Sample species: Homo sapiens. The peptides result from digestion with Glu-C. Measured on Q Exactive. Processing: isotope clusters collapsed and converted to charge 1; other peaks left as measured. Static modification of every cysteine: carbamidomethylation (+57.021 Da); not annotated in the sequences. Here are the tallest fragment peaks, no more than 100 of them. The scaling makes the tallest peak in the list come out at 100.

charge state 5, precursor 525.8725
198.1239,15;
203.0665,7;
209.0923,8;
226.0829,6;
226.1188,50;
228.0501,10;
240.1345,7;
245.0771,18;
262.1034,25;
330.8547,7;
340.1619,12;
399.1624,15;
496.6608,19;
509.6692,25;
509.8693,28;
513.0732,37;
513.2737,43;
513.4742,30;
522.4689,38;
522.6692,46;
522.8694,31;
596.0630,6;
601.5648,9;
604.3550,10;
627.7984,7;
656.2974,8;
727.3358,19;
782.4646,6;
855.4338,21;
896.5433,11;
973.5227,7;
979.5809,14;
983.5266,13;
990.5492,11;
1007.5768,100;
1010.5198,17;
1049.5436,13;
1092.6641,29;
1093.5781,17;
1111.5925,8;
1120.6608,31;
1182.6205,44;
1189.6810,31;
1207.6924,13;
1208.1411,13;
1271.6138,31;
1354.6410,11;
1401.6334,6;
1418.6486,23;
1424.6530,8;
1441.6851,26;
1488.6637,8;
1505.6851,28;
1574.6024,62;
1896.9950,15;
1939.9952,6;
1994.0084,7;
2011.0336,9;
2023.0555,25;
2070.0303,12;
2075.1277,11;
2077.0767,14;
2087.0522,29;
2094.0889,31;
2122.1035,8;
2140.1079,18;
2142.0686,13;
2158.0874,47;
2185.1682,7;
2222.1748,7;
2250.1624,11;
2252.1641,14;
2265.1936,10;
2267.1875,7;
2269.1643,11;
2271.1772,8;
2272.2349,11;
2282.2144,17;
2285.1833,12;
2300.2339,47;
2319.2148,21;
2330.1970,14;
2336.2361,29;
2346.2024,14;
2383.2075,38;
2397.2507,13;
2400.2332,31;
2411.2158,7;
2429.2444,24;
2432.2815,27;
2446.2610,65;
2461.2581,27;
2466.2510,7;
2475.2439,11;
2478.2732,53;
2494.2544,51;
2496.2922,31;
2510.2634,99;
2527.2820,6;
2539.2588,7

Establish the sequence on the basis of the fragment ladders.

The neutral mass is 2624.326 Da for the 5+ precursor at m/z 525.8725.

Reading from the C-terminal end, the y series starts at water plus a proton (19.018):
y2 262.1034: +243.0856 = a gap, perhaps D + Q, or E + N, or G + W
y3 399.1624: +137.0590 = H
y5 656.2974: +257.1350 = a gap, perhaps A + W, or E + K, or R + T
y6 727.3358: +71.0384 = A
y7 855.4338: +128.0980 = K
y8 983.5266: +128.0928 = K
y9 1111.5925: +128.0659 = Q
y10 1271.6138: +160.0213 = C(+57.02)
y11 1418.6486: +147.0348 = M(+15.99)
y12 1505.6851: +87.0365 = S
y(n) 2087.0522: +581.3671 = residues left unassigned
y(n) 2158.0874: +71.0352 = A
y(n) 2400.2332: +242.1458 = a gap, perhaps E + L/I, or K + N
MH+ - last y ion: 225.10 = a gap, perhaps P + Q

Starting from a proton (1.007), the b series reads from the N-terminus:
b2 226.1188: +225.1115 = a gap, perhaps P + Q
b3 340.1619: +114.0431 = N
b(n) 1007.5768: +667.4149 = residues left unassigned
b(n) 1120.6608: +113.0840 = L/I
b(n) 1207.6924: +87.0316 = S
b(n) 2478.2732: +1270.5808 = residues left unassigned
Going from the last b ion to the whole peptide (MH+ minus water): 129.05 = E

The complement of y 2158.0874 lies 128.09 from b 340.1619: K
The complement of y 2087.0522 lies 468.29 from b 1007.5768: residues left unassigned
The complement of y 262.1034 lies 114.04 from b 2478.2732: N

Partial sequence: [225.1115 Da]NKA[468.29 Da]LSM(ox)CQKKA[257.1350 Da]HNE. L stands for leucine or isoleucine, which have the same mass.

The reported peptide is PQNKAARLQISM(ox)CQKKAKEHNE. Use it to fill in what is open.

PQ weighs 225.111, for the gap of 225.1115.
ARLQ weighs 468.281, for the gap of 468.29.
KE weighs 257.138, for the gap of 257.1350.
Calculated mass 2624.328 Da; observed 2624.326 Da.

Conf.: 0.99
Interpreted peaks: 1007.58 [b(9)]; 2510.26 [y(21)-H2O]; 2478.27 [b(21)]; 226.12 [b(2)]; 2300.23 [b(20)-CH4SO]; 2158.09 [y(18)]; 522.67 [precursor-NH3^5+ isotope]; 1182.62 [b(20)^2+]; 513.27 [precursor-CH4SO^5+ isotope]; 2383.21 [y(20)-NH3]; 522.47 [precursor-NH3^5+]; 513.07 [precursor-CH4SO^5+]; 1189.68 [b(11)-H2O]; 522.87 [precursor-NH3^5+ 2nd isotope]; 2400.23 [y(20)]; 1271.61 [y(10)]; 1120.66 [b(10)]; 2094.09 [y(18)-CH4SO]; 513.47 [precursor-CH4SO^5+ 2nd isotope]; 2087.05 [y(17)]; 2336.24 [y(20)-CH4SO]; 1092.66 [a(10)]; 1505.69 [y(12)]; 2461.26 [b(21)-NH3]; 1441.69 [y(12)-CH4SO]; 2023.06 [y(17)-CH4SO]; 262.10 [y(2)]; 1418.65 [y(11)]; 855.43 [y(7)]; 727.34 [y(6)]; 245.08 [y(2)-NH3]; 1093.58 [y(9)-H2O]; 399.16 [y(3)]; 198.12 [a(2)]; 979.58 [a(9)]; 983.53 [y(8)]; 1207.69 [b(11)]; 340.16 [b(3)]; 2070.03 [y(17)-NH3]; 990.55 [b(9)-NH3]; 2269.16 [y(19)-NH3]; 604.36 [b(11)^2+]; 656.30 [y(5)]; 209.09 [b(2)-NH3]; 1488.66 [y(12)-NH3]; 1111.59 [y(9)]; 2222.17 [y(19)-CH4SO]; 627.80 [y(10)-NH3^2+]; 1401.63 [y(11)-NH3]